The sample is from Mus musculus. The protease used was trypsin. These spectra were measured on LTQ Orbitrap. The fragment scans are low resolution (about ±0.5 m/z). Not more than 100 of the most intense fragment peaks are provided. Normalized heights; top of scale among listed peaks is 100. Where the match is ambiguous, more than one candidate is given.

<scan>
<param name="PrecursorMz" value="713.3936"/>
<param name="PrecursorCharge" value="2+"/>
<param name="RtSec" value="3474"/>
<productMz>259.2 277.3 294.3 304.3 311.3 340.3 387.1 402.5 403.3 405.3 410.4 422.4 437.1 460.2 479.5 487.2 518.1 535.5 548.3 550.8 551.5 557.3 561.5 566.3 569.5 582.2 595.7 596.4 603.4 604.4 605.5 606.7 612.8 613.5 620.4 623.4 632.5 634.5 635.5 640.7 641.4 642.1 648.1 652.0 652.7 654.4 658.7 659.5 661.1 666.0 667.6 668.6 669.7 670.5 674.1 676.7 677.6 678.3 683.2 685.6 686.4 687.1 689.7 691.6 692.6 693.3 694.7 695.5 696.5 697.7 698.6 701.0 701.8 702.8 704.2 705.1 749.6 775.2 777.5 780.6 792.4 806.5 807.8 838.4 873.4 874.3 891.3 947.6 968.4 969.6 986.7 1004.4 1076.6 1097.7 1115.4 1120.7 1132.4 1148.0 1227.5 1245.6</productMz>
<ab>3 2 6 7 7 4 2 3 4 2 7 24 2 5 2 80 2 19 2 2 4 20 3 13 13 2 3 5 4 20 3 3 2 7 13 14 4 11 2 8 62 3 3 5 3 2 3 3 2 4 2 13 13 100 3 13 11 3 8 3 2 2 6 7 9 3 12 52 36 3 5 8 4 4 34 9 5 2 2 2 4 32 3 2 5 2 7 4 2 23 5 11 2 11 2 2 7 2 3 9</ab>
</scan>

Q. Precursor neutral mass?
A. Using (m/z − 1.00728) × 2, the mass is 1424.773 Da.

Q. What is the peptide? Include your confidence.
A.
* LSQQYGDVLQIR(+6) (99%)

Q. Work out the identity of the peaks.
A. y2-NH3 (277.3); y2 (294.3); b3-H2O (311.3); y3-NH3 (405.3); y3 (422.4); y4 (535.5); b5-NH3 (603.4); y10-H2O++ (604.4); b5 (620.4); y5 (634.5); y5 13C (635.5); b6-H2O (659.5); prec-H2O++ (704.2); y6 (749.6); b7 (792.4); y7 (806.5); y8 (969.6); b9 (1004.4); y9 (1097.7)

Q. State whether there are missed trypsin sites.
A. There are none.

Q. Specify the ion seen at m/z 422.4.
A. m/z: 422.4 | Ion: y3 | Description: the last 3 residues (QIR), charge 1+

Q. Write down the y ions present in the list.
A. y2, y3, y4, y5, y6, y7, y8 and y9.